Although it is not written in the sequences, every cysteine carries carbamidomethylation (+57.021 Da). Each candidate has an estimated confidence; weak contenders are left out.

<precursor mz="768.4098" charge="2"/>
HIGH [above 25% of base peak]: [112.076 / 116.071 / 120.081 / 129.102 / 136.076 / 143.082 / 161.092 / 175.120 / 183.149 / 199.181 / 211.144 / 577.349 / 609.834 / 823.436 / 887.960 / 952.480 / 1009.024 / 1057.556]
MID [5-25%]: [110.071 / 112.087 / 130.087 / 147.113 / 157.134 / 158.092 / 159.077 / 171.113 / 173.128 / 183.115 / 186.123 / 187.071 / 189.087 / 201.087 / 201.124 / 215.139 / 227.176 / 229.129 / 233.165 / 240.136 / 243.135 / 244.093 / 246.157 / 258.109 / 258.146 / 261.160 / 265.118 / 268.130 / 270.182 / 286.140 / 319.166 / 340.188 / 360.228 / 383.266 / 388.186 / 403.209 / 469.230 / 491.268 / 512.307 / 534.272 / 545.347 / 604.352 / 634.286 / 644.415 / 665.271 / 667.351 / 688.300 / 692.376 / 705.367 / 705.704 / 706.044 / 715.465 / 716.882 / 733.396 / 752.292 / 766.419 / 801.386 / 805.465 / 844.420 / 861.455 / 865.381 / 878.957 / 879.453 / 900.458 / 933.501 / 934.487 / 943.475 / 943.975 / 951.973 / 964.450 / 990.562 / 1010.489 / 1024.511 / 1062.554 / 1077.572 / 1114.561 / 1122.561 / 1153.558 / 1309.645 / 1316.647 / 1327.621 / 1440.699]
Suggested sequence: LLK[Formyl]EYQELMNVK (40%)
Neutral mass: 1534.805 Da
Peak annotations: [(129.102, "y1-18"), (130.087, "y1-17"), (136.076, "imm Y"), (147.113, "y1"), (199.181, "a2"), (227.176, "b2"), (360.228, "y3"), (383.266, "b3"), (491.268, "y4"), (512.307, "b4"), (604.352, "y5"), (733.396, "y6"), (844.420, "y7-17"), (861.455, "y7"), (1024.511, "y8"), (1153.558, "y9"), (1309.645, "y10")]

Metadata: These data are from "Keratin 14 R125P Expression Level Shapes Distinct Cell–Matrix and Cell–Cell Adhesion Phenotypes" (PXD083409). The sample was obtained from Homo sapiens. The sample: material: integrin adhesion complexes from keratinocytes; time: 72 h culture; extract: DTBP-crosslinked integrin adhesion complex isolation, in-gel trypsin digestion. The protease here was trypsin. The measurements were made on Q Exactive HF.